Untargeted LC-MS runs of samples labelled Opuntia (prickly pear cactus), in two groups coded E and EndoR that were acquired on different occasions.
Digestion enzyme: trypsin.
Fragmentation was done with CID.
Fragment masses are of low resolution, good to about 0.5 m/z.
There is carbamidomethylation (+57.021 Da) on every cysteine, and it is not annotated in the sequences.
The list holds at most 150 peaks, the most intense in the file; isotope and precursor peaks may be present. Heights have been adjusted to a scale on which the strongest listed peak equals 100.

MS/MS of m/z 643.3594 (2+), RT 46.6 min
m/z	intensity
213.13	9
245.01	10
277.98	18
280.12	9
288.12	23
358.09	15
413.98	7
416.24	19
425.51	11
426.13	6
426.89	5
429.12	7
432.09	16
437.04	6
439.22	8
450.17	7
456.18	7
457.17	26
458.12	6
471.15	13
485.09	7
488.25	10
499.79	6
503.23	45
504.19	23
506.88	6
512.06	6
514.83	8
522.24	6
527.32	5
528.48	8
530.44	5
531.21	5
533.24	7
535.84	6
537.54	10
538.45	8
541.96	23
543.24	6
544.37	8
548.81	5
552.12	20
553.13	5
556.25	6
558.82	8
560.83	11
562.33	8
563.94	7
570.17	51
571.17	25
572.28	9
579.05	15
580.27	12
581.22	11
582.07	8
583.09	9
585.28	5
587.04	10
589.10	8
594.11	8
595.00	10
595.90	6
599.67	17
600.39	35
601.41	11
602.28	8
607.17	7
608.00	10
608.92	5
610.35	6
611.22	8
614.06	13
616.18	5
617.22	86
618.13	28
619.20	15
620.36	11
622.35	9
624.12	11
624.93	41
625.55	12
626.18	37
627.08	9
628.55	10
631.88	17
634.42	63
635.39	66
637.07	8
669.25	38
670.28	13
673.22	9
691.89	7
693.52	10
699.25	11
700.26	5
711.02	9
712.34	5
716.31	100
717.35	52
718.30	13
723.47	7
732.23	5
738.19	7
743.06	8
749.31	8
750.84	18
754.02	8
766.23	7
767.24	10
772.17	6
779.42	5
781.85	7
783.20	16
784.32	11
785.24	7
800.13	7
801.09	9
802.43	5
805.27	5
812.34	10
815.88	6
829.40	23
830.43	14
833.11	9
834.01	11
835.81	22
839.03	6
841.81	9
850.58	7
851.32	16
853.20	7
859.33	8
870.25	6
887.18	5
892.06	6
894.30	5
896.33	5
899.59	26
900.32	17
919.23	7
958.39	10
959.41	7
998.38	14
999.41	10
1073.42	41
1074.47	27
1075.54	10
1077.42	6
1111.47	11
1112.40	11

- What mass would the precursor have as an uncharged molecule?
  1284.704 Da; that is (m/z − 1.00728) times 2.

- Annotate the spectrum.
  288.12: y2 +LR
416.24: y3 +Q
503.23: y4 +S
617.22: y5 +N
716.31: y6 +V
829.40: y7 +I
958.39: y8 +E
1073.42: y9 +D
213.13: b2 +LV
457.17: b4 +DE
570.17: b5 +I
669.25: b6 +V
998.38: b9 +NSQ
1111.47: b10 +L
699.25: y6-NH3
812.34: y7-NH3
439.22: b4-H2O
766.23: b7-NH3
429.12: a4
634.42: parent-H2O 2+
458.12: b4 iso1
571.17: b5 iso1
618.13: y5 iso1
670.28: b6 iso1
700.26: y6-NH3 iso1
717.35: y6 iso1
830.43: y7 iso1
959.41: y8 iso1
999.41: b9 iso1
1074.47: y9 iso1

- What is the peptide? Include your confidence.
  - LVDEIVNSQLR 99%

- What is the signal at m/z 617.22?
  For m/z 617.22, the assignment is y5: the last 5 residues (NSQLR), charge 1+.

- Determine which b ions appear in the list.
  b2, b4, b5, b6, b9 and b10.

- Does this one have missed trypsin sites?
  Missed sites: 0.

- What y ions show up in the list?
  y2, y3, y4, y5, y6, y7, y8 and y9.